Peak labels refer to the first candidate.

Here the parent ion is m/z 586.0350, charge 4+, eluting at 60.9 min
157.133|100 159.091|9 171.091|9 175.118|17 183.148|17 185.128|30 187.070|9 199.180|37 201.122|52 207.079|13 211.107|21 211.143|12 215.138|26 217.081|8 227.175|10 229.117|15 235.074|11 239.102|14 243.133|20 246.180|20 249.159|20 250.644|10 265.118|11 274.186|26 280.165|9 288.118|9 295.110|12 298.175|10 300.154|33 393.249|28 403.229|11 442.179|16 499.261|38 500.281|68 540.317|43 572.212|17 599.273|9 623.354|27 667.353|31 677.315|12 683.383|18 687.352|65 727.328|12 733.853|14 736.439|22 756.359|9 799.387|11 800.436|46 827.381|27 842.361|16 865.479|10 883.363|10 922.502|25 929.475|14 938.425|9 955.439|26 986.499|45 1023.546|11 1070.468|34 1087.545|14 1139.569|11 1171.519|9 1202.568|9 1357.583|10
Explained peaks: [(157.133, "a2"), (185.128, "b2"), (246.180, "y2"), (288.118, "int TGE"), (300.154, "b3"), (393.249, "y3"), (442.179, "int M(ox)FF"), (499.261, "int DLNR"), (540.317, "y4"), (572.212, "int PAC(cam)QD"), (623.354, "y5-CH4SO"), (683.383, "b6"), (687.352, "y5"), (736.439, "y6-CH4SO"), (800.436, "y6"), (865.479, "y7-CH4SO"), (922.502, "y8-CH4SO"), (929.475, "y7"), (986.499, "y8"), (1023.546, "y9-CH4SO"), (1087.545, "y9"), (1139.569, "b10"), (1202.568, "y10")]
Best candidate: AIDLNRPAC(cam)QDTGEIM(ox)FFVK, near certain, 99%
Modifications: carbamidomethylation on C9 and oxidation on M16
Calculated monoisotopic mass: 2340.1242 Da
Mass error: -5.7 ppm
Explained intensity: 48%
Bond coverage: 12 of 19
Order taken from the database: A1-I2, L4-R6, P7-Q10, V19-K20

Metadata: Digestion enzyme: trypsin. MS instrument: Orbitrap Fusion Lumos | fragmentation: HCD.